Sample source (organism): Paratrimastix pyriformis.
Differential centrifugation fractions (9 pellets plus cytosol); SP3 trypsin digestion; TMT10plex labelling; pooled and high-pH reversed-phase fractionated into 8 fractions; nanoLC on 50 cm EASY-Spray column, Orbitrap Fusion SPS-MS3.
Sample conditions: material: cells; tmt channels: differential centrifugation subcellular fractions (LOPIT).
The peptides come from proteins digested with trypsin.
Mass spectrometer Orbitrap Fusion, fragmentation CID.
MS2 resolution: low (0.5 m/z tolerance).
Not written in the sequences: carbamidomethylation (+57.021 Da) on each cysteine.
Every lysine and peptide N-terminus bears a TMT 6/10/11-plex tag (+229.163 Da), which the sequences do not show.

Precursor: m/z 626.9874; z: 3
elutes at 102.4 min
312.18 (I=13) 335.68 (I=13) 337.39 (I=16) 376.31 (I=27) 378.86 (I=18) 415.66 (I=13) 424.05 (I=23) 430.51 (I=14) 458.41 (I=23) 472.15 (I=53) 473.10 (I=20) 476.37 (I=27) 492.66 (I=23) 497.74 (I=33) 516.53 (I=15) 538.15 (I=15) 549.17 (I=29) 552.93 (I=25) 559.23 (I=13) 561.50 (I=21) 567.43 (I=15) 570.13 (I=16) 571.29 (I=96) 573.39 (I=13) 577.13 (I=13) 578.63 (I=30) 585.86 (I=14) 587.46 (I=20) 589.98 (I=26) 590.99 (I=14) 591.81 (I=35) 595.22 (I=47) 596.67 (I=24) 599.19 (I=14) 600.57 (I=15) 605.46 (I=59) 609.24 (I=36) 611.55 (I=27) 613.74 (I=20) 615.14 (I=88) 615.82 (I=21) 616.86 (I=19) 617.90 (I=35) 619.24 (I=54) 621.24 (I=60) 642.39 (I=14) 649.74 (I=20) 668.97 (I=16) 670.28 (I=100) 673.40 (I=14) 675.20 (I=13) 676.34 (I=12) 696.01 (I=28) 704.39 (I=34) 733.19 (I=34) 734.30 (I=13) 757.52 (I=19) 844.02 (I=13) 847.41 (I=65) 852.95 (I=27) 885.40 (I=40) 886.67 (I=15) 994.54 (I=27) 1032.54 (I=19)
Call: DILVSQFNNFCHR (secure, 99%)
Modified residues: only the fixed ones
Chemical formula: C80[13C]4H128N23[15N]O23S
Calculated mass: 1877.9409 Da
Precursor mass error: -0.3 ppm
Fragment ions:
- 312.18: y2
- 424.05: y6^2
- 458.41: b2
- 472.15: y3
- 473.10: y3 iso1
- 497.74: y7^2
- 571.29: b3
- 605.46: y9^2
- 619.24: y4
- 621.24: parent-H2O^3
- 670.28: b4
- 704.39: b10^2
- 733.19: y5
- 734.30: y5 iso1
- 757.52: b5
- 847.41: y6
- 852.95: b12^2
- 885.40: b6
- 994.54: y7
- 1032.54: b7